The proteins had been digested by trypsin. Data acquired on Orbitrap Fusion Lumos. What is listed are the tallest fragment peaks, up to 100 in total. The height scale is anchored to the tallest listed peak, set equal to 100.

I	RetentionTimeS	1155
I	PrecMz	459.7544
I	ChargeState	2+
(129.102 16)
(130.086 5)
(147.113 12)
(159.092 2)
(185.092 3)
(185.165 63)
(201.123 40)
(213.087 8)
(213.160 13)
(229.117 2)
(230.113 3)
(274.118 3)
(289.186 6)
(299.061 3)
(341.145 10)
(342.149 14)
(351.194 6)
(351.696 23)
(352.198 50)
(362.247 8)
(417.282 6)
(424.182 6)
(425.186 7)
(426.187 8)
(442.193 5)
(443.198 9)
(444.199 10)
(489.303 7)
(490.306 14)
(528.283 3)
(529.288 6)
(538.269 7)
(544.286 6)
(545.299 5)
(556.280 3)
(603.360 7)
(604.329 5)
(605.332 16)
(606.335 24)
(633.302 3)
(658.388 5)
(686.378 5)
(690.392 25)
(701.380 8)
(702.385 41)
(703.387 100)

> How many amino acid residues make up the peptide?
It contains 8 residues.

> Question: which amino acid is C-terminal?
K, lysine.

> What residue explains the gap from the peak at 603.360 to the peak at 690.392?
The residue mass of serine (S) is 87.032, which matches the gap of 87.032.

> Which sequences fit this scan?
DLSWKAAK
Conf.: 99%
Also possible: none found

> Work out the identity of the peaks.
  201.123 a2
  690.392 y6
  129.102 y1-H2O
  147.113 y1
  603.360 y5
  289.186 y3
  417.282 y4
  130.086 y1-NH3
  229.117 b2
  159.092 imm W

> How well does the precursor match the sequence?
We calculate m/z 459.7558, so the error is -3.1 ppm.

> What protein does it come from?
Dynein heavy chain (SS50377_11139, V6M597), residues 1215 to 1222.

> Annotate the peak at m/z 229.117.
m/z 229.117 is due to b2, that is, the first 2 residues (DL), charge 1+.

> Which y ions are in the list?
y1, y3, y4, y5 and y6.